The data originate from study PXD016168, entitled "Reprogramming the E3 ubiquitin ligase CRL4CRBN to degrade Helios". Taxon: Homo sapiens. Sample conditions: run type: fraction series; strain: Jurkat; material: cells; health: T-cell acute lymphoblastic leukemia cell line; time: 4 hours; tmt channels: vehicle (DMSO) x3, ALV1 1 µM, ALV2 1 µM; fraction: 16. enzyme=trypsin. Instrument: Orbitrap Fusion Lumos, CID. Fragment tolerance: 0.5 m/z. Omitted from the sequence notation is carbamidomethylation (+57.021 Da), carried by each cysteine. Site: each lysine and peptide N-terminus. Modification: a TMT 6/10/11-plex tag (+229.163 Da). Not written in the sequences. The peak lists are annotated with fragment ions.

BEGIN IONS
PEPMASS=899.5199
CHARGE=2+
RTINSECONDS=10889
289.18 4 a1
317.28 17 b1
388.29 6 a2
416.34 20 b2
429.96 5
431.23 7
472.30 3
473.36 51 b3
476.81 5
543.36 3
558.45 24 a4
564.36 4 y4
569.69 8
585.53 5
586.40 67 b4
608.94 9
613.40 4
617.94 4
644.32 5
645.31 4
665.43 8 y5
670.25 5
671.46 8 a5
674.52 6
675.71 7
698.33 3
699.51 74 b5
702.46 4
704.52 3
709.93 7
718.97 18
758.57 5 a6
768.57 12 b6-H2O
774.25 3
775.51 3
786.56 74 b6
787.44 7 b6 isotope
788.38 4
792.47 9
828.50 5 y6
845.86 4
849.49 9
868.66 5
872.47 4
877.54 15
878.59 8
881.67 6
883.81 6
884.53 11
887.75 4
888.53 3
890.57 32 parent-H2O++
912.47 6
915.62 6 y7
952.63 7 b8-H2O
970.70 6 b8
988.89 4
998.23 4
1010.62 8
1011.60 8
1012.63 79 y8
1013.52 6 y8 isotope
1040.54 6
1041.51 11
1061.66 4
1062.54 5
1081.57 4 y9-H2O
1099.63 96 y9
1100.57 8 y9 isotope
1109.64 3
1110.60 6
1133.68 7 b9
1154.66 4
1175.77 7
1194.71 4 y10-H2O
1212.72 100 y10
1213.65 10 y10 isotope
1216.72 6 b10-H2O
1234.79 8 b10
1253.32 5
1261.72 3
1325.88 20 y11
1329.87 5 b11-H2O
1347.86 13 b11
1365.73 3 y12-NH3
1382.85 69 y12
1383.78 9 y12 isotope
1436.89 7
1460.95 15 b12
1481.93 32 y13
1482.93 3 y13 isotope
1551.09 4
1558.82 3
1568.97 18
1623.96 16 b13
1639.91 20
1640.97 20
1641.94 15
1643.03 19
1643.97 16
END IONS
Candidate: SVGILSPSYTLLYR
P(correct): 99%
Molecular formula: C81[13C]4H137N18[15N]O23
Precursor mass error: +0.7 ppm
Organism: Homo sapiens
Neutral mass: 1797.025 Da
Residues whose order the peaks leave open: none